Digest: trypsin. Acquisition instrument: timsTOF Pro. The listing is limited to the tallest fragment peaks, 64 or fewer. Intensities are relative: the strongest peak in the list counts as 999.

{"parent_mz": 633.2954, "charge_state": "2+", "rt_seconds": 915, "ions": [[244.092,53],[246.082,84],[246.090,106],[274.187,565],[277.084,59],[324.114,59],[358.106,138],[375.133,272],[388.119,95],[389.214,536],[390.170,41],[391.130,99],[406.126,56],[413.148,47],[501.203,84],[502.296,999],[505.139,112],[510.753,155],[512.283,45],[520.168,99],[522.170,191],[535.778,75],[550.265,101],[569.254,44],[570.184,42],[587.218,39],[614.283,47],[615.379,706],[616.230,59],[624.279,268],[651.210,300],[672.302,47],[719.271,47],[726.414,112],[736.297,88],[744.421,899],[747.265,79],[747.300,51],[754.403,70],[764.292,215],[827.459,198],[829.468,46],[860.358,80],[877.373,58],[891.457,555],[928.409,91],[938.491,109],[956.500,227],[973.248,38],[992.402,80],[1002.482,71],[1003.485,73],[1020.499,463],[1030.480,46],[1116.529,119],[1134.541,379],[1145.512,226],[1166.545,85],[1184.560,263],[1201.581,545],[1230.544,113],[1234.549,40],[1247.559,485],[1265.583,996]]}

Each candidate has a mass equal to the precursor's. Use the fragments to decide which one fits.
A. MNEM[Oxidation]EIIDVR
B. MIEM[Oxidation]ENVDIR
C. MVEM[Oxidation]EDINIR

A: MNEM[Oxidation]EIIDVR. Ion types: b and y; matched: 16 for A, 3 for B and 1 for C.

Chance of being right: 99%
Identified fragments:
m/z 274.187: y2
m/z 389.214: y3
m/z 502.296: y4
m/z 615.379: y5
m/z 744.421: y6
m/z 891.457: y7
m/z 1020.499: y8
m/z 510.753: y8²⁺
m/z 1134.541: y9
m/z 246.090: b2
m/z 375.133: b3
m/z 522.170: b4
m/z 651.210: b5
m/z 764.292: b6
m/z 877.373: b7
m/z 992.402: b8
m/z 726.414: y6-H2O
m/z 827.459: y7-CH4SO
m/z 956.500: y8-CH4SO
m/z 1002.482: y8-H2O
m/z 1116.529: y9-H2O
m/z 358.106: b3-NH3
m/z 505.139: b4-NH3
m/z 747.265: b6-NH3
m/z 928.409: b8-CH4SO
m/z 736.297: a6
m/z 1265.583: parent
m/z 244.092: internal NE
m/z 277.084: internal EM[Oxidation]
m/z 390.170: internal M[Oxidation]EI
m/z 391.130: internal NEM[Oxidation]
m/z 406.126: internal EM[Oxidation]E
m/z 520.168: internal NEM[Oxidation]E
m/z 1003.485: y8-H2O M+1